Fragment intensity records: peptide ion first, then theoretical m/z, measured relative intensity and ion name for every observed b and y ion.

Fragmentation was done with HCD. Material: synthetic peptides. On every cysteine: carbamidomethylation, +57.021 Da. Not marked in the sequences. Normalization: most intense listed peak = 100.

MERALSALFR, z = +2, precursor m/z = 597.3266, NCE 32
Masse 175.12 Int. 100 y1
Masse 261.09 Int. 20 b2
Masse 322.19 Int. 9 y2
Masse 380.19 Int. 4 b7++
Masse 417.19 Int. 29 b3
Masse 435.27 Int. 7 y3
Masse 436.74 Int. 2 b8++
Masse 467.29 Int. 99 y8++
Masse 488.23 Int. 6 b4
Masse 506.31 Int. 10 y4
Masse 510.27 Int. 2 b9++
Masse 531.81 Int. 9 y9++
Masse 593.34 Int. 48 y5
Masse 601.31 Int. 7 b5
Masse 688.34 Int. 7 b6
Masse 706.42 Int. 32 y6
Masse 759.38 Int. 41 b7
Masse 777.46 Int. 61 y7
Masse 872.47 Int. 61 b8
Masse 1019.53 Int. 36 b9

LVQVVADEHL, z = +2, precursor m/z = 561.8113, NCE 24
Masse 132.10 Int. 12 y1
Masse 213.16 Int. 76 b2
Masse 269.16 Int. 11 y2
Masse 341.22 Int. 98 b3
Masse 342.17 Int. 14 y6++
Masse 398.20 Int. 14 y3
Masse 440.29 Int. 44 b4
Masse 455.74 Int. 91 y8++
Masse 496.26 Int. 4 b9++
Masse 505.27 Int. 18 y9++
Masse 513.23 Int. 25 y4
Masse 539.36 Int. 17 b5
Masse 584.27 Int. 82 y5
Masse 610.39 Int. 5 b6
Masse 683.34 Int. 100 y6
Masse 782.40 Int. 88 y7
Masse 910.46 Int. 91 y8
Masse 1009.53 Int. 5 y9

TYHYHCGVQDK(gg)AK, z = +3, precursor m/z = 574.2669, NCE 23
Masse 147.11 Int. 3 y1
Masse 218.15 Int. 3 y2
Masse 265.12 Int. 14 b2
Masse 351.65 Int. 4 b5++
Masse 352.19 Int. 6 y5++
Masse 402.18 Int. 15 b3
Masse 431.67 Int. 11 b6++
Masse 460.18 Int. 15 b7++
Masse 460.29 Int. 8 y3
Masse 509.71 Int. 42 b8++
Masse 510.25 Int. 27 y8++
Masse 565.24 Int. 4 b4
Masse 573.74 Int. 20 b9++
Masse 575.31 Int. 19 y4
Masse 578.78 Int. 8 y9++
Masse 631.26 Int. 13 b10++
Masse 660.31 Int. 36 y10++
Masse 702.30 Int. 15 b5
Masse 703.37 Int. 40 y5
Masse 728.84 Int. 100 y11++
Masse 752.33 Int. 4 b11++
Masse 787.84 Int. 10 b12++
Masse 802.44 Int. 3 y6
Masse 810.37 Int. 3 y12++
Masse 859.46 Int. 10 y7
Masse 919.35 Int. 2 b7
Masse 1018.42 Int. 5 b8

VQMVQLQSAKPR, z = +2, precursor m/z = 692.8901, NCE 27
Masse 175.12 Int. 11 y1
Masse 228.13 Int. 100 b2
Masse 272.17 Int. 44 y2
Masse 359.17 Int. 72 b3
Masse 400.27 Int. 15 y3
Masse 458.24 Int. 19 b4
Masse 464.27 Int. 6 y8++
Masse 471.30 Int. 7 y4
Masse 513.81 Int. 15 y9++
Masse 558.34 Int. 30 y5
Masse 579.33 Int. 54 y10++
Masse 586.30 Int. 5 b5
Masse 643.36 Int. 33 y11++
Masse 686.39 Int. 46 y6
Masse 699.39 Int. 11 b6
Masse 799.48 Int. 47 y7
Masse 827.44 Int. 4 b7
Masse 927.54 Int. 94 y8
Masse 985.51 Int. 7 b9
Masse 1026.61 Int. 53 y9
Masse 1157.65 Int. 91 y10

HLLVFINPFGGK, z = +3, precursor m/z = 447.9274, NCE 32
Masse 147.11 Int. 12 y1
Masse 204.13 Int. 11 y2
Masse 251.15 Int. 45 b2
Masse 253.14 Int. 17 y5++
Masse 261.16 Int. 48 y3
Masse 364.23 Int. 31 b3
Masse 408.22 Int. 33 y4
Masse 463.30 Int. 71 b4
Masse 505.28 Int. 100 y5
Masse 610.37 Int. 82 b5
Masse 619.32 Int. 28 y6
Masse 723.46 Int. 14 b6
Masse 732.40 Int. 4 y7
Masse 837.50 Int. 3 b7

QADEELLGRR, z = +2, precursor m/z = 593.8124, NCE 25
Masse 175.12 Int. 25 y1
Masse 200.10 Int. 4 b2
Masse 315.13 Int. 4 b3
Masse 372.23 Int. 12 y6++
Masse 436.75 Int. 100 y7++
Masse 444.17 Int. 7 b4
Masse 494.26 Int. 16 y8++
Masse 501.33 Int. 4 y4
Masse 529.78 Int. 3 y9++
Masse 573.22 Int. 3 b5
Masse 614.41 Int. 10 y5
Masse 743.45 Int. 4 y6
Masse 856.40 Int. 3 b8
Masse 872.49 Int. 4 y7
Masse 987.52 Int. 3 y8
Masse 1012.51 Int. 13 b9

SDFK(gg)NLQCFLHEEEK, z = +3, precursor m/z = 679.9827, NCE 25
Masse 147.11 Int. 9 y1
Masse 203.07 Int. 18 b2
Masse 276.16 Int. 23 y2
Masse 336.15 Int. 5 y5++
Masse 350.13 Int. 8 b3
Masse 392.70 Int. 4 y6++
Masse 405.20 Int. 4 y3
Masse 410.20 Int. 3 b6++
Masse 466.23 Int. 5 y7++
Masse 474.23 Int. 4 b7++
Masse 534.24 Int. 10 y4
Masse 546.24 Int. 20 y8++
Masse 554.25 Int. 4 b8++
Masse 592.27 Int. 20 b4
Masse 610.27 Int. 16 y9++
Masse 627.78 Int. 3 b9++
Masse 666.82 Int. 28 y10++
Masse 671.30 Int. 27 y5
Masse 706.32 Int. 9 b5
Masse 723.84 Int. 100 y11++
Masse 752.85 Int. 4 b11++
Masse 784.38 Int. 15 y6
Masse 817.38 Int. 4 b12++
Masse 819.40 Int. 8 b6
Masse 844.91 Int. 58 y12++
Masse 881.90 Int. 25 b13++
Masse 918.44 Int. 58 y13++
Masse 931.45 Int. 14 y7
Masse 946.42 Int. 11 b14++
Masse 947.46 Int. 8 b7
Masse 975.95 Int. 4 y14++
Masse 1091.48 Int. 22 y8
Masse 1107.49 Int. 4 b8
Masse 1219.54 Int. 4 y9

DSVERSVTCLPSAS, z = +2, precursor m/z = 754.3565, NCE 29
Masse 106.05 Int. 2 y1
Masse 177.09 Int. 5 y2
Masse 203.07 Int. 2 b2
Masse 264.12 Int. 5 y3
Masse 361.17 Int. 100 y4
Masse 387.19 Int. 2 b7++
Masse 474.26 Int. 11 y5
Masse 517.73 Int. 9 b9++
Masse 574.27 Int. 8 b10++
Masse 587.28 Int. 4 b5
Masse 622.80 Int. 3 b11++
Masse 674.31 Int. 3 b6
Masse 773.38 Int. 14 b7
Masse 874.43 Int. 11 b8
Masse 1034.46 Int. 28 b9
Masse 1077.54 Int. 1 y10
Masse 1147.54 Int. 90 b10
Masse 1206.58 Int. 2 y11
Masse 1331.63 Int. 2 b12

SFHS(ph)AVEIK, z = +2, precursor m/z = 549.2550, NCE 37
Masse 147.11 Int. 100 y1
Masse 235.11 Int. 6 b2
Masse 260.20 Int. 50 y2
Masse 372.17 Int. 17 b3
Masse 389.24 Int. 9 y3
Masse 432.20 Int. 21 y7++
Masse 610.20 Int. 7 b5
Masse 709.27 Int. 15 b6
Masse 838.31 Int. 10 b7

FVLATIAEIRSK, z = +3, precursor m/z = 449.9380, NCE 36
Masse 234.14 Int. 3 y2
Masse 247.14 Int. 18 b2
Masse 352.21 Int. 4 y6++
Masse 360.23 Int. 2 b3
Masse 390.25 Int. 6 y3
Masse 408.75 Int. 4 y7++
Masse 459.27 Int. 4 y8++
Masse 494.79 Int. 4 y9++
Masse 503.33 Int. 36 y4
Masse 551.33 Int. 1 y10++
Masse 632.37 Int. 32 y5
Masse 703.41 Int. 100 y6
Masse 816.49 Int. 29 y7
Masse 917.54 Int. 27 y8
Masse 988.58 Int. 17 y9

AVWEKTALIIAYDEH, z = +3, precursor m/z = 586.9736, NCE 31
Masse 156.08 Int. 70 y1
Masse 171.11 Int. 15 b2
Masse 282.11 Int. 1 y4++
Masse 285.12 Int. 30 y2
Masse 317.63 Int. 2 y5++
Masse 357.19 Int. 5 b3
Masse 374.17 Int. 8 y6++
Masse 393.71 Int. 1 b7++
Masse 400.15 Int. 29 y3
Masse 450.25 Int. 5 b8++
Masse 486.23 Int. 8 b4
Masse 506.79 Int. 2 b9++
Masse 563.21 Int. 64 y4
Masse 614.33 Int. 4 b5
Masse 634.25 Int. 100 y5
Masse 637.34 Int. 4 y11++
Masse 701.86 Int. 1 y12++
Masse 715.38 Int. 4 b6
Masse 747.33 Int. 58 y6
Masse 786.41 Int. 20 b7
Masse 794.90 Int. 9 y13++
Masse 844.44 Int. 4 y14++
Masse 860.41 Int. 12 y7
Masse 899.50 Int. 49 b8
Masse 973.50 Int. 3 y8
Masse 1012.58 Int. 28 b9
Masse 1044.54 Int. 3 y9
Masse 1145.58 Int. 4 y10

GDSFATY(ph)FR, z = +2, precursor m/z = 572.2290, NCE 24
Masse 173.06 Int. 6 b2
Masse 175.12 Int. 2 y1
Masse 260.09 Int. 15 b3
Masse 322.19 Int. 8 y2
Masse 369.15 Int. 4 y5++
Masse 407.16 Int. 5 b4
Masse 442.69 Int. 11 y6++
Masse 478.19 Int. 9 b5
Masse 486.20 Int. 10 y7++
Masse 565.22 Int. 22 y3
Masse 579.24 Int. 2 b6
Masse 666.26 Int. 68 y4
Masse 737.30 Int. 100 y5
Masse 884.37 Int. 14 y6
Masse 971.40 Int. 5 y7